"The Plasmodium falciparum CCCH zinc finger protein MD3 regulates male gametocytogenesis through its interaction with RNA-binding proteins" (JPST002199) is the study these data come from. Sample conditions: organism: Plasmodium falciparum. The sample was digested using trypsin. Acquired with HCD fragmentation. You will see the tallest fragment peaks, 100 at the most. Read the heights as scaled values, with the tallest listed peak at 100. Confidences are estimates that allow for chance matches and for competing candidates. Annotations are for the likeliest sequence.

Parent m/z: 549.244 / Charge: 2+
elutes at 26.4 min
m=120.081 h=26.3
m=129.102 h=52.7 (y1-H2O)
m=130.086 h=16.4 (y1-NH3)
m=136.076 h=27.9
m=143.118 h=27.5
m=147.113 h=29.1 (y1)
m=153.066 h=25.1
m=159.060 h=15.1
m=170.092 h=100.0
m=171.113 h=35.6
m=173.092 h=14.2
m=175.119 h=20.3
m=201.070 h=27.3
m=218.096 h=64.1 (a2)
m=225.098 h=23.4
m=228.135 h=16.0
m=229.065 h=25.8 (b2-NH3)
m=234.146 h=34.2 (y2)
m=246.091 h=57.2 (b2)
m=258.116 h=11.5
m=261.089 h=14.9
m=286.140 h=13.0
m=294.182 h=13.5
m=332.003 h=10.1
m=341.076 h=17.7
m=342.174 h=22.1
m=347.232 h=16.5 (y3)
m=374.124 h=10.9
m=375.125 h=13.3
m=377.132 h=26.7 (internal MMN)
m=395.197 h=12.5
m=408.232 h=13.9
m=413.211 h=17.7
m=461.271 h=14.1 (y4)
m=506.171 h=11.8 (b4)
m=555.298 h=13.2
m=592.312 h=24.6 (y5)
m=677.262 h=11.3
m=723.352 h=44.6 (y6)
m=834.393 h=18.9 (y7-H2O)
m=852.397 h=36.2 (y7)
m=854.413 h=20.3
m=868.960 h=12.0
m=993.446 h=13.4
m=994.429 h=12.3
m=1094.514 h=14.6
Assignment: NMEMMNISK (99%)
Modified residues: none; Share of listed intensity explained: 43%; Backbone bonds with an ion: 7 of 8; Precursor neutral mass: 1096.473 Da; Stretches of unproven order: N1-M2